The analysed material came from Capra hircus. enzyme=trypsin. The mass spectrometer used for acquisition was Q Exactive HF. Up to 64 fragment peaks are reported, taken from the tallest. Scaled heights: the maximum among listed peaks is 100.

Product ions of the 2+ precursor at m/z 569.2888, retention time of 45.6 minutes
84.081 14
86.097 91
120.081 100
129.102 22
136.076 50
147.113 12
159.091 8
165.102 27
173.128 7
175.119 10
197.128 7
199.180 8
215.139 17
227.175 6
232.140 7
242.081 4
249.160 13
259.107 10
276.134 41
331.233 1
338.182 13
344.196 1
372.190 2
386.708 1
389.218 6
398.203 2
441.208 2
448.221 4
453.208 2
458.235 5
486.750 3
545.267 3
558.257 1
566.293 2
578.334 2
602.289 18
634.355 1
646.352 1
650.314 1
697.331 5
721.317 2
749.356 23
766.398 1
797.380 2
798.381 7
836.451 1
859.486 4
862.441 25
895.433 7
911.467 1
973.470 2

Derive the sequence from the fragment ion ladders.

The precursor ion at m/z 569.2888 carries charge 2+, so its neutral mass is 1136.563 Da.

y ions, from the C-terminus, starting at water plus a proton (19.018):
y1 175.119: +156.101 = R
y2 232.140: +57.021 = G
y4 458.235: +226.095 = a gap that may be E + P (this step gives no order)
y5 545.267: +87.032 = S
y6 602.289: +57.022 = G
y7 749.356: +147.067 = F
y8 862.441: +113.085 = L/I
Beyond the last y ion, up to the whole peptide (MH+): 275.13 = a gap that may be F + Q, or K + M(+15.99) (this step gives no order)

Stepping through the b ions from the N-terminus, beginning from a proton (1.007):
b2 276.134: +275.127 = a gap that may be F + Q, or K + M(+15.99) (this step gives no order)
b3 389.218: +113.084 = L/I

Reading, N- to C-terminus: <gap 275.127>LFGS<gap 226.095>GR (unresolved stretches are given as masses). L stands for leucine or isoleucine, which have the same mass.

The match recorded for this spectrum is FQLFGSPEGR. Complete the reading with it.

Gap 275.127 -> FQ (275.127)
Gap 226.095 -> PE (226.095)
Its calculated mass is 1136.561 Da, and the precursor gives 1136.563.

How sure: 99%
Peak annotations: {"y1": 175.119, "y2": 232.140, "y4": 458.235, "y5": 545.267, "y6": 602.289, "y7": 749.356, "y8": 862.441, "b2": 276.134, "b3": 389.218, "y4-17": 441.208, "y9-17": 973.470, "y9-18^2": 486.750, "b2-17": 259.107, "b3-17": 372.190, "L/I immonium": 86.097, "F immonium": 120.081}